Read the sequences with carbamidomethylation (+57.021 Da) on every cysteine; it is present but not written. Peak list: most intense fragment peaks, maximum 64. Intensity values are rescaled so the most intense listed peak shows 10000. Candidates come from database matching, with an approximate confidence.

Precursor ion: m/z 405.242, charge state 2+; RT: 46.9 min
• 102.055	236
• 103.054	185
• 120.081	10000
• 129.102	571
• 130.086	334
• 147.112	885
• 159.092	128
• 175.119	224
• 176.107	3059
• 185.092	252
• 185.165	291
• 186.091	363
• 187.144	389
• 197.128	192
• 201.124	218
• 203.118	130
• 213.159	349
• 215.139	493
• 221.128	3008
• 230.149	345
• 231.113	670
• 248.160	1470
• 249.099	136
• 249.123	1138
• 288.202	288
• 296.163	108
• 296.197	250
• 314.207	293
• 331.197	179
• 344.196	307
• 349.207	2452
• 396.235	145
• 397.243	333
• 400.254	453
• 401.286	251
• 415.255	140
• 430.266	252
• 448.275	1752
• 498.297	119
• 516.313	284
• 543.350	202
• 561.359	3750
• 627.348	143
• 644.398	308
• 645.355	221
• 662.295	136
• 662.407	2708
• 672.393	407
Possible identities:
  FTLVTTK (99%)
Modified residues: none | Formula: C38H64N8O11 | Bond coverage: 6 of 6 | Residues whose order the peaks leave open: none
Identified fragments:
120.081	imm F
129.102	y(1)-H2O
130.086	y(1)-NH3
147.112	y(1)
185.165	internal LV-CO
187.144	internal TL-CO
197.128	internal TL-H2O
201.124	internal VT
213.159	internal LV
215.139	internal TL
221.128	a(2)
230.149	y(2)-H2O
231.113	b(2)-H2O
248.160	y(2)
249.123	b(2)
296.197	internal TLV-H2O
314.207	internal TLV
331.197	y(3)-H2O
344.196	b(3)-H2O
349.207	y(3)
396.235	precursor-H2O²⁺
415.255	internal TLVT
430.266	y(4)-H2O
448.275	y(4)
543.350	y(5)-H2O
561.359	y(5)
644.398	y(6)-H2O
645.355	b(6)-H2O
662.407	y(6)

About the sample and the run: Species: Marchantia polymorpha. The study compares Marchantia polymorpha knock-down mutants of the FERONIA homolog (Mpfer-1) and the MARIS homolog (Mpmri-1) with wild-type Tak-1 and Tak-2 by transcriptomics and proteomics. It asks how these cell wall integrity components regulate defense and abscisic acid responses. Sample conditions: run type: fraction series; material: thallus with rhizoids; pooled conditions: Tak-1, Tak-2, Mpfer-1, Mpmri-1; extract: strong cation exchange fractionation; fraction: SCX fraction 7. Protease for the digest: trypsin. How were the spectra acquired? On Q Exactive Plus, using HCD.